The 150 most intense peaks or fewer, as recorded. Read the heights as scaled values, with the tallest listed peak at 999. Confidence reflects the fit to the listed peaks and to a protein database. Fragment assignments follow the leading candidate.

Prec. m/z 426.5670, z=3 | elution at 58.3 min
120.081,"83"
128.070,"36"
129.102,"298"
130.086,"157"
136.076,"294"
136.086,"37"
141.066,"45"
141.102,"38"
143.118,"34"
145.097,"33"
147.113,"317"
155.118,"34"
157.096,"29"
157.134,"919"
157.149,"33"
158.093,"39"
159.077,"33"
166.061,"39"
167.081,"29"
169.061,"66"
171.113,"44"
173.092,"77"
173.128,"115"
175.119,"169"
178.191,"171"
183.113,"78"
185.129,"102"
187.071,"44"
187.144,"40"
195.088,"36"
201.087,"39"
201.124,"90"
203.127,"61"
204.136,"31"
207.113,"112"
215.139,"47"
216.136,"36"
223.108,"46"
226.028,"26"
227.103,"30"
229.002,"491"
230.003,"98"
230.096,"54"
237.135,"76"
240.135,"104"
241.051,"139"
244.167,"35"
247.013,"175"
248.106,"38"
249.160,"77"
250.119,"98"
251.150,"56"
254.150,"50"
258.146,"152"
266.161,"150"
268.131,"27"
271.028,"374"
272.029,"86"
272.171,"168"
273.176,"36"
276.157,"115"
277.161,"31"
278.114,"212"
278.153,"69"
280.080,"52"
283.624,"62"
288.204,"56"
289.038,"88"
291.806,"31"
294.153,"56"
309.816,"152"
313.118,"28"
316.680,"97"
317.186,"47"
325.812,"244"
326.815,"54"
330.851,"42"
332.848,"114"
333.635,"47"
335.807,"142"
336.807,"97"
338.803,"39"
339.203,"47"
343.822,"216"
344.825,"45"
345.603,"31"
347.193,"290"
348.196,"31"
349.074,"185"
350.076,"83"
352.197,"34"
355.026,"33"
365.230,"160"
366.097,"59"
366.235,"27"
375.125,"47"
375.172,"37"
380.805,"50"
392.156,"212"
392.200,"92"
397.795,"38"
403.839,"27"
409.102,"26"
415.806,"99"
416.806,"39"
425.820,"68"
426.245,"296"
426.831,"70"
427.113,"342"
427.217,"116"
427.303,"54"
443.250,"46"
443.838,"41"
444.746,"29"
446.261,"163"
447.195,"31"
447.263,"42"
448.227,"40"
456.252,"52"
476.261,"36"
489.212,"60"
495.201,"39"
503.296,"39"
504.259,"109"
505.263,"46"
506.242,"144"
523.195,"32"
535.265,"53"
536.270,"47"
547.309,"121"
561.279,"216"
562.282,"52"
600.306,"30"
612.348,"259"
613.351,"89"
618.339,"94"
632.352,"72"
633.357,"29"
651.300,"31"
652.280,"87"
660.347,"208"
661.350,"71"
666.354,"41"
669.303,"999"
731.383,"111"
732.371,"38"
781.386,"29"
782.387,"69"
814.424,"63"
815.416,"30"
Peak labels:
147.113: y1 +K
276.157: y2 +E
347.193: y3 +A
446.261: y4 +V
547.309: y5 +T
456.252: y9(2+)
169.061: b2 +(-18.01)-EG
268.131: b3 +V
504.259: b5 +VH
561.279: b6 +G
660.347: b7 +V
731.383: b8 +A
129.102: y1-H2O
130.086: y1-NH3
258.146: y2-H2O
250.119: b3-H2O
814.424: b9-H2O
141.066: a2
240.135: a3
476.261: a5
632.352: a7
277.161: y2 M+1
348.196: y3 M+1
447.263: y4 M+1
505.263: b5 M+1
562.282: b6 M+1
633.357: a7 M+1
661.350: b7 M+1
Best match: (-18.01)-EGVVHGVATVAEK
Confidence in the match: 65%
Could also be: other (35%)
Observed mass: 1276.679 Da

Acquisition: Biological source: Homo sapiens. Experimental condition: material: hemodialysis membrane eluate; clinical group: end stage renal disease; treatment: hemodialysis; extract: chaotropic buffer elution; method: Orbitrap Fusion Lumos. Proteins were digested with trypsin. Note that fragmentation was by HCD.